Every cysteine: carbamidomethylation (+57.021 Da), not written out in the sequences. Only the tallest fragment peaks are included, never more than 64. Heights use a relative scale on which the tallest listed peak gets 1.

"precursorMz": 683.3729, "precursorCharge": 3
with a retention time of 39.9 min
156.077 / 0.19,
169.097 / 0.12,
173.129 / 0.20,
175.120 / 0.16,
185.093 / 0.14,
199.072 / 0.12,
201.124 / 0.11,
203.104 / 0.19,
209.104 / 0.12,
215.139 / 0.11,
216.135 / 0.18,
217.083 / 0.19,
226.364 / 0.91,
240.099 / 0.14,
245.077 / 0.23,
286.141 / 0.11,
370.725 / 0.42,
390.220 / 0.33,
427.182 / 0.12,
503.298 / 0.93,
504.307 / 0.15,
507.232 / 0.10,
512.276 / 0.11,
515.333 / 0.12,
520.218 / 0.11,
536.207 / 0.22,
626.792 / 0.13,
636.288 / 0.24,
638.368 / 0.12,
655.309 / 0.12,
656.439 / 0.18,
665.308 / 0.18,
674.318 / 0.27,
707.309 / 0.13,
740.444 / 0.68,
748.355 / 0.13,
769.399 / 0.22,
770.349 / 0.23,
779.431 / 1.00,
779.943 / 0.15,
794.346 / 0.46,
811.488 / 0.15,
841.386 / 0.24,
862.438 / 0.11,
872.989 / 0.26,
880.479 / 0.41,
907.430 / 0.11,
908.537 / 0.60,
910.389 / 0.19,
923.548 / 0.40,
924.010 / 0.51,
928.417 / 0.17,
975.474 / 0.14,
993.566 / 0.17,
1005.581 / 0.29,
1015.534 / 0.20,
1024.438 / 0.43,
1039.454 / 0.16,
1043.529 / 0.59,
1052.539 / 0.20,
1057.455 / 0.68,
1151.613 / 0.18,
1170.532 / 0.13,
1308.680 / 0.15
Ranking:
- TTTWQRPTAPPAPQVLQR [0.99]
PTMs: none | Formula: C91H146N28O26 | Calculated mass: 2047.0963 Da | Explained intensity: 31% | Backbone bonds with an ion: 9 of 17 | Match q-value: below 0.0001 | Source protein: E3 ubiquitin-protein ligase HECW2 (HECW2, Q9P2P5) | Species: Homo sapiens
Fragment annotation: 175.120 y1, 185.093 b2-H2O, 203.104 b2, 286.141 b3-H2O, 370.725 y6 2+, 503.298 y9 2+, 515.333 y4, 740.444 y6, 779.943 y14 2+, 811.488 y7, 872.989 y15 2+, 908.537 y8, 1005.581 y9, 1015.534 a9, 1043.529 b9, 1308.680 b12

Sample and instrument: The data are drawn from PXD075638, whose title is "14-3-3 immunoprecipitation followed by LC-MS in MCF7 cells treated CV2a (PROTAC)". The biological material was derived from Homo sapiens. Sample details: strain: MCF7; material: cells; extract: pan-14-3-3 immunoprecipitation. Enzymatic digestion was performed using trypsin. MS instrument: Orbitrap Exploris 480 | fragmentation: HCD.